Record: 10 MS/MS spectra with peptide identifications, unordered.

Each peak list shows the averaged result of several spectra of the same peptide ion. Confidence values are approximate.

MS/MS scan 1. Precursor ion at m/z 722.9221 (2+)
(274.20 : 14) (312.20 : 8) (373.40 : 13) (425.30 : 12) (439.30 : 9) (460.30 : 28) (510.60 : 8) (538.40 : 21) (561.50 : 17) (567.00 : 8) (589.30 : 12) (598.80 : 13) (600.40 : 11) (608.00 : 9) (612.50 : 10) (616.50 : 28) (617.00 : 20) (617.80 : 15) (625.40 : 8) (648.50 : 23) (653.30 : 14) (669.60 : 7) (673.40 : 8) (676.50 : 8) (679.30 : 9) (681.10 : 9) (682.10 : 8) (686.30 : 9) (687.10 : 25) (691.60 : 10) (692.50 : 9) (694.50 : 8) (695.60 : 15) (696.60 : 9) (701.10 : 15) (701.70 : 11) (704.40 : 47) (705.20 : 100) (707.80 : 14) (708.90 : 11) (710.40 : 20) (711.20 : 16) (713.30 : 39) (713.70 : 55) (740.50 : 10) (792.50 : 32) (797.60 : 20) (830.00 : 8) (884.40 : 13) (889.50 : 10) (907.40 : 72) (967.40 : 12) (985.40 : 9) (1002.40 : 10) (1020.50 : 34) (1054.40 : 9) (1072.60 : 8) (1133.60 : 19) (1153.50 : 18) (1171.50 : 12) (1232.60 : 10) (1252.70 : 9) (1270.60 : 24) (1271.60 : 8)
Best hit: LVVLLDSGSTSVVR
Reliability: confident, 99%
Next best: -
Peak identities: 274.20 (y2), 373.40 (y3), 460.30 (y4), 561.50 (y5), 648.50 (y6), 705.20 (y7), 792.50 (y8), 907.40 (y9), 1020.50 (y10), 1133.60 (y11), 1232.60 (y12), 617.00 (y12++), 312.20 (b3), 425.30 (b4), 538.40 (b5), 653.30 (b6), 740.50 (b7), 797.60 (b8), 884.40 (b9), 985.40 (b10), 1072.60 (b11), 1171.50 (b12), 1270.60 (b13), 889.50 (y9-H2O), 967.40 (b10-H2O), 1153.50 (b12-H2O), 1252.70 (b13-H2O), 625.40 (a6), 713.70 (precursor-H2O++), 1271.60 (b13 iso1)

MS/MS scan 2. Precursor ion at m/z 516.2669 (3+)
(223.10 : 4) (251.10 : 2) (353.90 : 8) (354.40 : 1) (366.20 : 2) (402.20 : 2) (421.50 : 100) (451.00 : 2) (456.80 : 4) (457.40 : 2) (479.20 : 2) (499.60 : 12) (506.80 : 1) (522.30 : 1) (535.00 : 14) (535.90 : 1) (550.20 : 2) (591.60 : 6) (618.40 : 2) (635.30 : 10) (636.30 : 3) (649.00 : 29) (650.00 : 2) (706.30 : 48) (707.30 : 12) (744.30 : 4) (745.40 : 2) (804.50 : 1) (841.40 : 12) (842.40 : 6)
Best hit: RSYDIAPPNGESLK
Reliability: fairly confident, 90%
Next best: -
Peak identities: 744.30 (y7), 841.40 (y8), 421.50 (y8++), 456.80 (y9++), 635.30 (b5), 706.30 (b6), 353.90 (b6++), 402.20 (b7++), 499.60 (b9-NH3++), 636.30 (b5 iso1), 707.30 (b6 iso1), 745.40 (y7 iso1), 842.40 (y8 iso1)

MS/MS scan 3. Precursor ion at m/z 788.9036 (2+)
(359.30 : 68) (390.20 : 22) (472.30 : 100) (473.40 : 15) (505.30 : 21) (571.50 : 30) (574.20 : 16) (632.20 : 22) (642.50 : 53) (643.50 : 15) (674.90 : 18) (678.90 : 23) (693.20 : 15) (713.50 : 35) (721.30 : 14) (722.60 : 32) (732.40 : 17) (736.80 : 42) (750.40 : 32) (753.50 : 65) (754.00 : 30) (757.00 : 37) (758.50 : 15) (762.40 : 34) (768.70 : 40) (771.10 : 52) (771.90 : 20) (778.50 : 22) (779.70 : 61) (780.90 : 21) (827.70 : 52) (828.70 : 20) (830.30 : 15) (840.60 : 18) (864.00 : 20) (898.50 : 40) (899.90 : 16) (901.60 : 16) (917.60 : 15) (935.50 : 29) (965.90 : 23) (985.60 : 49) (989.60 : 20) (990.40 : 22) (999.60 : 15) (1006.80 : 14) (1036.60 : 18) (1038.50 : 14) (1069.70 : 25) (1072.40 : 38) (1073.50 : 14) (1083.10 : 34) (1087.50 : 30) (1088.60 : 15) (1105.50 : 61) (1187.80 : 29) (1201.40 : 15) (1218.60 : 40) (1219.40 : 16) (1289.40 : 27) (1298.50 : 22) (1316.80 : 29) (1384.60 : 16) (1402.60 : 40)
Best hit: M[+15.9949]LEDSSANAAVIAIR
Reliability: confident, 99%
Next best: -
Peak identities: 359.30 (y3), 472.30 (y4), 571.50 (y5), 642.50 (y6), 713.50 (y7), 827.70 (y8), 898.50 (y9), 985.60 (y10), 1072.40 (y11), 1187.80 (y12), 1316.80 (y13), 390.20 (b3), 505.30 (b4), 750.40 (b7), 935.50 (b9), 1105.50 (b11), 1218.60 (b12), 1402.60 (b14), 574.20 (b5-H2O), 732.40 (b7-H2O), 1087.50 (b11-H2O), 1384.60 (b14-H2O), 779.70 (precursor-H2O++), 473.40 (y4 iso1), 643.50 (y6 iso1), 828.70 (y8 iso1), 1073.50 (y11 iso1), 1088.60 (b11-H2O iso1), 1219.40 (b12 iso1)

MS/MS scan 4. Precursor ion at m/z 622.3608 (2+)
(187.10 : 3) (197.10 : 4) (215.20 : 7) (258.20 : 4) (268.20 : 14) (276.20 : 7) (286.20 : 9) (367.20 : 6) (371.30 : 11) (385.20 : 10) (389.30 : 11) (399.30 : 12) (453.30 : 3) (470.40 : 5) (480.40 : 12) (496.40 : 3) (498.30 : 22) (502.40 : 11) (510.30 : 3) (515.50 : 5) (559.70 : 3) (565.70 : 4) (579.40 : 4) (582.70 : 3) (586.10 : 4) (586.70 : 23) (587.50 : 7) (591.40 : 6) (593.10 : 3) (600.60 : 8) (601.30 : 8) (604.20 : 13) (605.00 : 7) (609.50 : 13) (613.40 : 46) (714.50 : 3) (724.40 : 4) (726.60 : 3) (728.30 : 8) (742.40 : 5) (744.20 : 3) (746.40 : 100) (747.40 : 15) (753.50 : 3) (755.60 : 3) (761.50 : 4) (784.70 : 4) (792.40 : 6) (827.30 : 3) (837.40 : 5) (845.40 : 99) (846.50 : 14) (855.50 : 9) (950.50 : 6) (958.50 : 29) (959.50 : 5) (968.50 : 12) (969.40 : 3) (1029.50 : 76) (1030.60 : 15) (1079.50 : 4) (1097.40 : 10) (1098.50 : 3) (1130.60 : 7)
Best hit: ITALVEDLLEK
Reliability: confident, 99%
Next best: -
Peak identities: 276.20 (y2), 389.30 (y3), 502.40 (y4), 746.40 (y6), 845.40 (y7), 958.50 (y8), 1029.50 (y9), 515.50 (y9++), 1130.60 (y10), 215.20 (b2), 286.20 (b3), 399.30 (b4), 498.30 (b5), 742.40 (b7), 855.50 (b8), 968.50 (b9), 1097.40 (b10), 728.30 (y6-H2O), 197.10 (b2-H2O), 268.20 (b3-H2O), 480.40 (b5-H2O), 609.50 (b6-H2O), 724.40 (b7-H2O), 837.40 (b8-H2O), 950.50 (b9-H2O), 1079.50 (b10-H2O), 187.10 (a2), 371.30 (a4 or y3-H2O), 613.40 (precursor-H2O++), 747.40 (y6 iso1), 846.50 (y7 iso1), 959.50 (y8 iso1), 969.40 (b9 iso1), 1030.60 (y9 iso1), 1098.50 (b10 iso1)

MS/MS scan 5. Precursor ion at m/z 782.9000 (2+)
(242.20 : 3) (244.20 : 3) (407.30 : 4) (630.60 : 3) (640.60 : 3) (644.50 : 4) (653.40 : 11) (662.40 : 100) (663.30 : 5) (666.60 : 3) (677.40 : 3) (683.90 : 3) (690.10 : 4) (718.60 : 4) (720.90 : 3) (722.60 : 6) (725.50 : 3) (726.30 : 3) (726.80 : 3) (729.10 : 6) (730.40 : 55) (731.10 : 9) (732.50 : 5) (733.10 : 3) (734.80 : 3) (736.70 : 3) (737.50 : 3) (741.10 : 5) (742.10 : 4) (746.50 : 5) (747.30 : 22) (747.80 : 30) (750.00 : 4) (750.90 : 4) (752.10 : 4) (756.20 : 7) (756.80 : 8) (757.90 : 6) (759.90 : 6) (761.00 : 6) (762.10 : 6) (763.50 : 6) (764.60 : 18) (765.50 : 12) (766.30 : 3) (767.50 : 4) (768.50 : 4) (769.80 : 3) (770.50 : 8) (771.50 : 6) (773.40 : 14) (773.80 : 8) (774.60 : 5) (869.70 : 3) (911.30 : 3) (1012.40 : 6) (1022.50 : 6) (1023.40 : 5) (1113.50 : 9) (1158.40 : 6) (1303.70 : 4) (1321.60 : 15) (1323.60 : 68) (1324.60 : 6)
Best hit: IQPLTTDEM[+15.9949]LYPK
Reliability: confident, 99%
Next best: -
Peak identities: 244.20 (y2), 407.30 (y3), 911.30 (y7), 1012.40 (y8), 1113.50 (y9), 1323.60 (y11), 662.40 (y11++), 242.20 (b2), 1158.40 (b10), 1321.60 (b11), 653.40 (y11-H2O++), 773.40 (precursor-H2O++), 1324.60 (y11 iso1)

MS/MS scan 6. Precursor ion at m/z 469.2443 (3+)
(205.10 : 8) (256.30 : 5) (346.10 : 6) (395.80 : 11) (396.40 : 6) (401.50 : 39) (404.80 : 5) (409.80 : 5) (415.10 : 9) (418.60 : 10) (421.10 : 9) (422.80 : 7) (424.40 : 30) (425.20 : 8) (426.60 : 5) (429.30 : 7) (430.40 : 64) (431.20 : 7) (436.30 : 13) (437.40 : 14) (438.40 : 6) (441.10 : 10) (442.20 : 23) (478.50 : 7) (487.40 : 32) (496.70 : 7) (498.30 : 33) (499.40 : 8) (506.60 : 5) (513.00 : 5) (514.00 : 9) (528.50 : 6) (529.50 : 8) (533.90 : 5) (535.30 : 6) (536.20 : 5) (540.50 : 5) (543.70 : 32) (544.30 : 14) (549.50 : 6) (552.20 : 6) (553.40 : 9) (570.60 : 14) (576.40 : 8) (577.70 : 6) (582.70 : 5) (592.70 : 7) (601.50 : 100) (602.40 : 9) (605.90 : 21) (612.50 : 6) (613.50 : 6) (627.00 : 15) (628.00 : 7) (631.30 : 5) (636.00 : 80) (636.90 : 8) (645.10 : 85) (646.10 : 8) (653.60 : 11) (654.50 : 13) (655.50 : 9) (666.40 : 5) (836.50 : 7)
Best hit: RLLDNSHHLDSV
Reliability: confident, 99%
Next best: -
Peak identities: 205.10 (y2), 498.30 (b4), 612.50 (b5), 836.50 (b7), 418.60 (b7++), 487.40 (b8++), 543.70 (b9++), 601.50 (b10++), 401.50 (b10+++), 645.10 (b11++), 430.40 (b11+++), 636.00 (b11-H2O++), 499.40 (b4 iso1)

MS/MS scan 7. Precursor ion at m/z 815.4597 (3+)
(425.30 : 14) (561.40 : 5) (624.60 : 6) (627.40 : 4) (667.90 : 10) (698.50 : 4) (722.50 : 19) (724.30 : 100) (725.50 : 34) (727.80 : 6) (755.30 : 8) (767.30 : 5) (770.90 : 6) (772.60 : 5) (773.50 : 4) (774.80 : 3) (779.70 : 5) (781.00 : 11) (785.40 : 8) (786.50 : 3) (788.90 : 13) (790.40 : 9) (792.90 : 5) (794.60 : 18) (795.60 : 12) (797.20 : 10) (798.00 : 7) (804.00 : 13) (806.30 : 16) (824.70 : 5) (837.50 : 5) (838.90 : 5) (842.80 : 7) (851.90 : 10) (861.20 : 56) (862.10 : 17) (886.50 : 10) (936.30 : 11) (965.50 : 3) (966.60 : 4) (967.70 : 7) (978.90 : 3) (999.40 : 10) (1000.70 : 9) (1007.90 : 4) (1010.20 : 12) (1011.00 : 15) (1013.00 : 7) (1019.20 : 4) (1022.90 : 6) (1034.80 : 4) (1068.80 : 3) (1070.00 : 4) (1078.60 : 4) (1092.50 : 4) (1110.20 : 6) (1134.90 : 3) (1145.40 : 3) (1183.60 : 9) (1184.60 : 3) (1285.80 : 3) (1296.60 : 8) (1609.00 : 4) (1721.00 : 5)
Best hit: LDPVPSLTLSSTPVAELPPLELR
Reliability: fairly confident, 90%
Next best: -
Peak identities: 627.40 (y5), 724.30 (y6), 837.50 (y7), 966.60 (y8), 667.90 (y12++), 755.30 (y14++), 1011.00 (y19++), 425.30 (b4), 722.50 (b7), 936.30 (b9), 1721.00 (b17), 861.20 (b17++), 1092.50 (b11-H2O), 851.90 (b17-H2O++)

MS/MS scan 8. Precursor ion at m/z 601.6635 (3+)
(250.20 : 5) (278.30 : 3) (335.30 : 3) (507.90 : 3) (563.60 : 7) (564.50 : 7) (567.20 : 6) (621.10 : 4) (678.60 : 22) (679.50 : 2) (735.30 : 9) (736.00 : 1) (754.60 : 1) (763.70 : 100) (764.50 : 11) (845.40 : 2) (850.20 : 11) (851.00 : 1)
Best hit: NYGLDLLNGVIRDNVK
Reliability: fairly confident, 90%
Next best: -
Peak identities: 507.90 (y9++), 621.10 (y11++), 678.60 (y12++), 735.30 (y13++), 763.70 (y14++), 278.30 (b2), 335.30 (b3), 563.60 (b5), 250.20 (a2)

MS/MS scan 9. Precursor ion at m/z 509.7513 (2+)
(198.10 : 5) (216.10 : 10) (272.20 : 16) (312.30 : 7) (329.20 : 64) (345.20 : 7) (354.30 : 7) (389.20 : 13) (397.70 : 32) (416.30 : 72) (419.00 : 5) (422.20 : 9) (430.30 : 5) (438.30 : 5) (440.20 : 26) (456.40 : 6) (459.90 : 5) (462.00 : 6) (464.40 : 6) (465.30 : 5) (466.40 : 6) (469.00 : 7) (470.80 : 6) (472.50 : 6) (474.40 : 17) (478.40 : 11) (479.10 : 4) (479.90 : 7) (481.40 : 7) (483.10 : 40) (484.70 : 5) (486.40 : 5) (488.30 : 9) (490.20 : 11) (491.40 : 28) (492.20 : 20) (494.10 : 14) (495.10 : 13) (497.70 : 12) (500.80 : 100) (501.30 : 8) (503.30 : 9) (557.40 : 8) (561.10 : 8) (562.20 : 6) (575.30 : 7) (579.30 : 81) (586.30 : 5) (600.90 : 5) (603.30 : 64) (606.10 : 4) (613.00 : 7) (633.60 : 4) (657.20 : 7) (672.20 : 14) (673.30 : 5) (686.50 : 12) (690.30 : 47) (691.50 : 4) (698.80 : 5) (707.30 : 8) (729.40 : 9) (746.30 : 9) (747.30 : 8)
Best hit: Q[-17.0265]ISQYSGPR
Reliability: confident, 99%
Next best: -
Peak identities: 272.20 (y2), 329.20 (y3), 416.30 (y4), 579.30 (y5), 707.30 (y6), 397.70 (y7++), 440.20 (b4), 603.30 (b5), 690.30 (b6), 422.20 (b4-H2O), 586.30 (b5-NH3), 729.40 (b7-H2O), 575.30 (a5), 500.80 (precursor-H2O++)

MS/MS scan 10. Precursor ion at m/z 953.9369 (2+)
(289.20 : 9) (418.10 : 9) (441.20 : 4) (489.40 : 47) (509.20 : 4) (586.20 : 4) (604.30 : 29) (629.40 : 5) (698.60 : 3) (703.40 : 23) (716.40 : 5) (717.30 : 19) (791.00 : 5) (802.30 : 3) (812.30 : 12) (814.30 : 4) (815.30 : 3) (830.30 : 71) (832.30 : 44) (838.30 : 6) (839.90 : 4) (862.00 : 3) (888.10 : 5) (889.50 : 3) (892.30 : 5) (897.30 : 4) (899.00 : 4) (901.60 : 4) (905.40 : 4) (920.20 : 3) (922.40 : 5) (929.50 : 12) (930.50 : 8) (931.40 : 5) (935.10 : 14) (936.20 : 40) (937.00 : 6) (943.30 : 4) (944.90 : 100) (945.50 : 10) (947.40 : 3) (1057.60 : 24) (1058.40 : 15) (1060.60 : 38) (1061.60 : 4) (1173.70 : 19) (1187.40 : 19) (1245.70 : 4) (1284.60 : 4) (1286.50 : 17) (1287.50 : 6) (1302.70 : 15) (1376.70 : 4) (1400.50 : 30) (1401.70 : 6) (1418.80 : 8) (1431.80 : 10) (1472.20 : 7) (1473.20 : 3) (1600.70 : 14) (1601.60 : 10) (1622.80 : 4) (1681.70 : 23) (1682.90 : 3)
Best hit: QPSYEEIIDEVDAENR
Reliability: confident, 99%
Next best: -
Peak identities: 289.20 (y2), 418.10 (y3), 489.40 (y4), 604.30 (y5), 703.40 (y6), 832.30 (y7), 947.40 (y8), 1060.60 (y9), 1173.70 (y10), 1302.70 (y11), 1431.80 (y12), 1681.70 (y14), 1418.80 (b12), 586.20 (y5-H2O), 814.30 (y7-H2O), 929.50 (y8-H2O), 1284.60 (y11-H2O), 717.30 (b6-NH3), 830.30 (b7-NH3), 1057.60 (b9-H2O), 1187.40 (b10-NH3), 1286.50 (b11-NH3), 1400.50 (b12-H2O), 1600.70 (b14-H2O), 944.90 (precursor-H2O++), 815.30 (y7-H2O iso1), 930.50 (y8-H2O iso1), 1058.40 (b9-H2O iso1), 1061.60 (y9 iso1), 1287.50 (b11-NH3 iso1), 1601.60 (b14-H2O iso1)

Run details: Sample organism: Schizosaccharomyces pombe. These are CID spectra. Fragments were measured at unit resolution, so match them within 0.5 m/z.